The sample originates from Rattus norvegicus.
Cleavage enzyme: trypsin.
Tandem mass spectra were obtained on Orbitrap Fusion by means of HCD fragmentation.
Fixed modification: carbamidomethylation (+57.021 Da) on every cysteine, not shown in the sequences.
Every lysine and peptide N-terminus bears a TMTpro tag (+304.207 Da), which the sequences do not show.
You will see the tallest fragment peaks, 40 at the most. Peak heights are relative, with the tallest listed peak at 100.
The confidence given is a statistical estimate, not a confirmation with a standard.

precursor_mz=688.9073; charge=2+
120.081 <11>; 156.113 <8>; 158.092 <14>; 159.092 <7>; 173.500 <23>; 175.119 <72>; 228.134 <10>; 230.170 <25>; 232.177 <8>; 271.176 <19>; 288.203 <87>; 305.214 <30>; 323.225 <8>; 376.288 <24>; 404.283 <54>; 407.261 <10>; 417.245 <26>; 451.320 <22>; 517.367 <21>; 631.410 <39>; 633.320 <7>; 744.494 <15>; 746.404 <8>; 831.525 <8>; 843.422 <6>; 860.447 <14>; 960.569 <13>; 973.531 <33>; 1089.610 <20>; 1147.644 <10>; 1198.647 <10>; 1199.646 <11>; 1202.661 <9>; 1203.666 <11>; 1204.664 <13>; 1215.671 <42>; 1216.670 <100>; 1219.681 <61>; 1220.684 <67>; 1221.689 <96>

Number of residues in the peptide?
A total of 9 residues.

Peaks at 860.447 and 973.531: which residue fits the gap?
With a residue mass of 113.084, leucine or isoleucine (L/I) matches the gap of 113.084.

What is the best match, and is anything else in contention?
{"VLNLSEELR": 0.99}

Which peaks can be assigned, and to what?
158.092 (y1-NH3), 175.119 (y1), 228.134 (internal LN), 271.176 (y2-NH3), 288.203 (y2), 305.214 (tag ion), 376.288 (a1), 404.283 (b1), 417.245 (y3), 517.367 (b2), 631.410 (b3), 633.320 (y5), 744.494 (b4), 746.404 (y6), 831.525 (b5), 843.422 (y7-NH3), 860.447 (y7), 960.569 (b6), 973.531 (y8), 1089.610 (b7)

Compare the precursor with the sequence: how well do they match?
Computed m/z 688.9071, giving +0.3 ppm error.

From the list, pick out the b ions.
b1, b2, b3, b4, b5, b6 and b7.

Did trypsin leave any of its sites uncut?
No.

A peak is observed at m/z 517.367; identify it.
m/z 517.367 = b2; the first 2 residues (VL), charge 1+.